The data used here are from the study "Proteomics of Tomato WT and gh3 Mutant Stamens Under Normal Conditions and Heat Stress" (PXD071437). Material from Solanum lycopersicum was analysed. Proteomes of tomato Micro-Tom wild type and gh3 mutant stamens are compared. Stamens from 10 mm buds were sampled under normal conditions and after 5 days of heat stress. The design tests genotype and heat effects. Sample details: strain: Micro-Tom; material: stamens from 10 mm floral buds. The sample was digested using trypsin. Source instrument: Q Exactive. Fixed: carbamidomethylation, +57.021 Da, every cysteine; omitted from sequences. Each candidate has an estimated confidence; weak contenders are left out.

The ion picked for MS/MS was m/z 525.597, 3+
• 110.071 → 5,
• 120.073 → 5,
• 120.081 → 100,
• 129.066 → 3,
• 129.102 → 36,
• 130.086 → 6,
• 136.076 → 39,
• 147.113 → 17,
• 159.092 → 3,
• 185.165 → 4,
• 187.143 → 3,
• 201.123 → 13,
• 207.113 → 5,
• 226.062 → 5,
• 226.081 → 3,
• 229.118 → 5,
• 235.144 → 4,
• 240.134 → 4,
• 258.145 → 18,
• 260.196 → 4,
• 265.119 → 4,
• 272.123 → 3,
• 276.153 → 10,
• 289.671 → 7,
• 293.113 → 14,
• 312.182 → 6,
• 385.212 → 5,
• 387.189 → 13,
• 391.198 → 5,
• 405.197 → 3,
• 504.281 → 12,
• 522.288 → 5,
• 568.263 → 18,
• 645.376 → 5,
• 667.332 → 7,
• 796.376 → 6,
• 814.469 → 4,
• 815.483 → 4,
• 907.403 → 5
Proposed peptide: FKDIFQEVYEEK
Posterior probability: 99%
Calculated mass: 1573.7664 Da; Explained intensity: 79%; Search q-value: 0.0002; Source protein: Isocitrate dehydrogenase [NADP] (LOC101255848, A0A3Q7F897); Position in protein: 292-303; Observed mass: 1573.769 Da; Stretches of unproven order: F1-D3, F5-Q6
Annotation: 147.113: y_1, 276.153: y_2, 405.197: y_3, 568.263: y_4, 667.332: y_5, 796.376: y_6, 391.198: b_3, 504.281: b_4, 129.102: y_1-H2O, 130.086: y_1-NH3, 258.145: y_2-H2O, 387.189: y_3-H2O, 907.403: y_7-NH3, 201.123: internal-DI-CO, 229.118: internal-DI, 265.119: internal-YE-CO, 293.113: internal-YE, 120.081: F immonium, 136.076: Y immonium